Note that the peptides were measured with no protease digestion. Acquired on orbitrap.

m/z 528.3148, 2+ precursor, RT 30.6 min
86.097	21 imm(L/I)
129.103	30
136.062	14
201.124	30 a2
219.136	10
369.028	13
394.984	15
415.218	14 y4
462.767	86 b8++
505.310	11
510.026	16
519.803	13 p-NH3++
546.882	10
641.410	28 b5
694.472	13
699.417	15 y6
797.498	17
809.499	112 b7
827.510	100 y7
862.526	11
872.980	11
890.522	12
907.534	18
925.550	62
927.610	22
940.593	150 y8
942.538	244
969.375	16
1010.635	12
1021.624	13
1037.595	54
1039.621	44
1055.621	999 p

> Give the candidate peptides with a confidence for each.
DLKRKPADL, probability 99%

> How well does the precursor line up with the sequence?
By calculation the m/z is 528.3140, which means an error of +1.5 ppm.

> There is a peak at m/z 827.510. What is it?
Ion y7 is the peak at m/z 827.510: the last 7 residues (KRKPADL), charge 1+.

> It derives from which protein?
Chloride intracellular channel protein 4 (CLIC4, Q9Y696), residues 58 to 66; number of other genes with the same peptide: 2.

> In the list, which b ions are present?
b5, b7 and b8.